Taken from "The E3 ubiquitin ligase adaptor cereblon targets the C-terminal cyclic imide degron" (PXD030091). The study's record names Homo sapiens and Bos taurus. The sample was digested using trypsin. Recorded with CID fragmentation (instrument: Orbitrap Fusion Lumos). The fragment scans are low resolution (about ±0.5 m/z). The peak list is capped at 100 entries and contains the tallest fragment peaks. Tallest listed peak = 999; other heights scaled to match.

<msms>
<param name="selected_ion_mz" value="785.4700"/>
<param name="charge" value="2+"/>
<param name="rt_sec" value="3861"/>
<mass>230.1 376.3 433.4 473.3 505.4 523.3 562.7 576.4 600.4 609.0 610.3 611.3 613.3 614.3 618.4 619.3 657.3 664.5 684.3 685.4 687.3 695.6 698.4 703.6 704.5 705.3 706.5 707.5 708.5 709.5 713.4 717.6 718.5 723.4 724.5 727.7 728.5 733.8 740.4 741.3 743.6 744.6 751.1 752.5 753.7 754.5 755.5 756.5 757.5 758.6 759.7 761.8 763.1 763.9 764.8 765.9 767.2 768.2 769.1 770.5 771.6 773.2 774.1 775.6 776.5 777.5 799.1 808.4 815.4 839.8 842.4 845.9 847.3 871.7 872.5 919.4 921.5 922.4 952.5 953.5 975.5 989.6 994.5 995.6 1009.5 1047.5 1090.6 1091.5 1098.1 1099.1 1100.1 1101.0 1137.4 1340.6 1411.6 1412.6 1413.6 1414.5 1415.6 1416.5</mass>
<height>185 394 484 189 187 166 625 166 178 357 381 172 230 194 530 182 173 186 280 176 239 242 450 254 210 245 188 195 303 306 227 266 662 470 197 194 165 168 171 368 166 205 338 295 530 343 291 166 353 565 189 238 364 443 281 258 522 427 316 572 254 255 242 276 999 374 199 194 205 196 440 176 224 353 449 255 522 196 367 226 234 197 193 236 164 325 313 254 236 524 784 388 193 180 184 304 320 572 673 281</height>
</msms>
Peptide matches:
1. [+229.1629]-GHVSLAAELSK[+229.1629] - 0.90
Modifications: a TMT 6/10/11-plex tag on the N-terminus and a TMT 6/10/11-plex tag on K11; Formula: C64[13C]8H122N16[15N]2O20; Calculated monoisotopic mass: 1568.9292 Da; Backbone bonds with an ion: 6 of 10; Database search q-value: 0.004; Protein: E3 SUMO-protein ligase RanBP2 (RANBP2, P49792)
Peak labels: y_1+ (376.3) | y_3+ (576.4) | y_4+ (705.3) | y_8+ (1047.5) | b_3+ (523.3) | b_4+ (610.3) | b_5+ (723.4) | b_7++ (433.4) | b_8+ (994.5) | y_4-H2O+ (687.3) | b_3-H2O+ (505.4) | b_4+ M+1 (611.3) | b_5+ M+1 (724.5)